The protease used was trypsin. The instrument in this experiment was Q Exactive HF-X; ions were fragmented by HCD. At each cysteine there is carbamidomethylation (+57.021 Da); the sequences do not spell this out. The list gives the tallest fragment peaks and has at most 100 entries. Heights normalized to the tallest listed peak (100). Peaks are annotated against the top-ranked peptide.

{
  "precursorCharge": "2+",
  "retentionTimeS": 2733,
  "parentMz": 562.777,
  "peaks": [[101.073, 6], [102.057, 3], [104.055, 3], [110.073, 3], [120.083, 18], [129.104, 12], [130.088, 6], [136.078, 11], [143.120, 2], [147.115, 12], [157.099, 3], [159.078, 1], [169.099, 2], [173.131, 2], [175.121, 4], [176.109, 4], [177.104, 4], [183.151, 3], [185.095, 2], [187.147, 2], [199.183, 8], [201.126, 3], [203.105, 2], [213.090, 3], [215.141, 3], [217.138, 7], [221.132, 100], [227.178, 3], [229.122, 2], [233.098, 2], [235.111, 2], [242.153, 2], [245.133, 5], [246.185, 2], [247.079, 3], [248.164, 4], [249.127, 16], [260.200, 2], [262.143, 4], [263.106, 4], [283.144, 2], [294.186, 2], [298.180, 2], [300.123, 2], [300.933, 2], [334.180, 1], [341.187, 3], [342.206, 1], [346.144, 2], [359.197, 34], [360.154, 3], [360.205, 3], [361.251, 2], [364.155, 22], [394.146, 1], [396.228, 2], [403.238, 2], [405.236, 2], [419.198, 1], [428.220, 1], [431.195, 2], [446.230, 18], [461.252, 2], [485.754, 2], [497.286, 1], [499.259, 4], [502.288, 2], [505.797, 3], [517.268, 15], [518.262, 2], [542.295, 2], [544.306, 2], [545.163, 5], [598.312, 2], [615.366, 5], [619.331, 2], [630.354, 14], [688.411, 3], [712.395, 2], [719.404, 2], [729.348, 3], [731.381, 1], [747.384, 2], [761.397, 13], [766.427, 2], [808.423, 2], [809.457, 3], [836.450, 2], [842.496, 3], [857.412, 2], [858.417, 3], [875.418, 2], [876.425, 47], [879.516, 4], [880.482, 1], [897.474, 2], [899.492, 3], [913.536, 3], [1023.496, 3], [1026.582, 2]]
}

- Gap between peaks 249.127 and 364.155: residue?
  The gap is 115.028, which matches aspartate (D), residue mass 115.027.

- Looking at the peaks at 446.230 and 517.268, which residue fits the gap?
  The residue mass of alanine (A) is 71.037, which matches the gap of 71.038.

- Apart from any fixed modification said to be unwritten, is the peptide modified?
  No reportable modification.

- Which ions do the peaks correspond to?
  imm. M: 104.055
imm. F: 120.083
y1-H2O: 129.104
y1-NH3: 130.088
y1: 147.115
int(SP-CO): 157.099
int(AS): 159.078
int(SP): 185.095
int(PD): 213.090
int(ML-CO): 217.138
a2: 221.132
int(FD-CO): 235.111
int(ML): 245.133
int(DM): 247.079
b2: 249.127
y2: 262.143
int(FD): 263.106
int(SPD): 300.123
y3-H2O: 341.187
b3-H2O: 346.144
y3: 359.197
b3: 364.155
int(FDM): 394.146
y4-H2O: 428.220
y4: 446.230
y5-H2O: 499.259
y5: 517.268
y6: 630.354
y7: 761.397
y8-H2O: 858.417
y8: 876.425
y9: 1023.496

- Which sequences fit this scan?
  TFDMLASPDK, confident, 99%